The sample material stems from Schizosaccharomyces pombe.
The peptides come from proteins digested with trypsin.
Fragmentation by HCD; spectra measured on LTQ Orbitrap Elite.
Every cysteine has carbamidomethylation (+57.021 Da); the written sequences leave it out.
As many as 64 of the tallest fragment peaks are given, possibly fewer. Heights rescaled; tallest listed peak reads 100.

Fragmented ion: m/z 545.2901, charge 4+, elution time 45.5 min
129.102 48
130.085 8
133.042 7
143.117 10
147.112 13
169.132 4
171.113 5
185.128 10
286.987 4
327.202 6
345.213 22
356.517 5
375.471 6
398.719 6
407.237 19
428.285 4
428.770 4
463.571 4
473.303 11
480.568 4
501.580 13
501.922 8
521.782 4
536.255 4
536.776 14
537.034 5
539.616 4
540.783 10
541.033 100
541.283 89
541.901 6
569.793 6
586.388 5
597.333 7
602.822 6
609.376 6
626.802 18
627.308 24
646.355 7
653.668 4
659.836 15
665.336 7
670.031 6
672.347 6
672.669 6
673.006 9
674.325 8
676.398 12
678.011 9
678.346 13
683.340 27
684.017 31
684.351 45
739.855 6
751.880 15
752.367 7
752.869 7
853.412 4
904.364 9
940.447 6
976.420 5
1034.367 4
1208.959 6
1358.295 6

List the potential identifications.
  KGLTYLHLDYNCNLKPTK, probability 99%

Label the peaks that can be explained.
129.102 [y_1-H2O] | 130.085 [y_1-NH3] | 133.042 [Imm-C(cam)] | 143.117 [internal GL-CO] | 147.112 [y_1] | 171.113 [internal GL] | 327.202 [y_3-H2O] | 345.213 [y_3] | 398.719 [b_7-NH3++] | 407.237 [b_7++] | 473.303 [y_4] | 501.580 [y_12+++] | 540.783 [precursor-H2O++++] | 541.033 [precursor-NH3++++] | 541.283 [precursor-NH3++++ M+1] | 586.388 [y_5] | 602.822 [b_10++] | 626.802 [y_10++] | 627.308 [y_15+++] | 659.836 [b_11++] | 674.325 [y_11-H2O++] | 676.398 [b_6] | 678.011 [b_17+++] | 678.346 [b_17+++ M+1] | 683.340 [y_11++] | 684.017 [y_17+++] | 684.351 [y_17+++ M+1] | 739.855 [b_12++] | 751.880 [y_12++] | 853.412 [b_14++]

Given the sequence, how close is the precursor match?
The calculated m/z equals 545.2899; accordingly, the error equals +0.5 ppm.

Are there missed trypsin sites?
Uncut after K1; total 1.

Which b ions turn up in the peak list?
b6, b7, b10, b11, b12, b14 and b17.

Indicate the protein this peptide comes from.
Pre-mRNA-splicing factor spp42 (spp42, O14187), residues 534 to 551.